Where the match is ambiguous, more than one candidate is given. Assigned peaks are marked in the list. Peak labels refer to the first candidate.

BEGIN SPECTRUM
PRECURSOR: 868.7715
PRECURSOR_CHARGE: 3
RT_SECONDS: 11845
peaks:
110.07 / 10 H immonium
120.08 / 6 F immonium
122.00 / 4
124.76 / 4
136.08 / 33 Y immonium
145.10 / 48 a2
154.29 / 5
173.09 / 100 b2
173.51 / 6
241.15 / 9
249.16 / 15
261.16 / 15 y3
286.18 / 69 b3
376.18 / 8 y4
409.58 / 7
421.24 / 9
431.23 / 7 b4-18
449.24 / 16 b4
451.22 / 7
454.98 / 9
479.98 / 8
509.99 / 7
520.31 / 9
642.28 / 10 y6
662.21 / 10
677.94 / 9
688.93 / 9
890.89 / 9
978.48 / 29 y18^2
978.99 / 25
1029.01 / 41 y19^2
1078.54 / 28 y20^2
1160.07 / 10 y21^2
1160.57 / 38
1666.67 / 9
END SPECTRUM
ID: TALYVTPLDRVTEFGGELHEDGGK
Estimated confidence: probable, 90%
Close rivals: none close
Modifications: none | Chemical formula: C115H178N30O39 | Theoretical neutral mass: 2603.2867 Da | Precursor mass error: +2.3 ppm | Bonds covered: 8 of 23 | Measured neutral mass: 2603.293 Da | Order taken from the database: T1-A2, P7-L18, H19-E20, G22-K24

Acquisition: Species: Homo sapiens. Proteolysis was carried out with trypsin. Fragmentation type: HCD.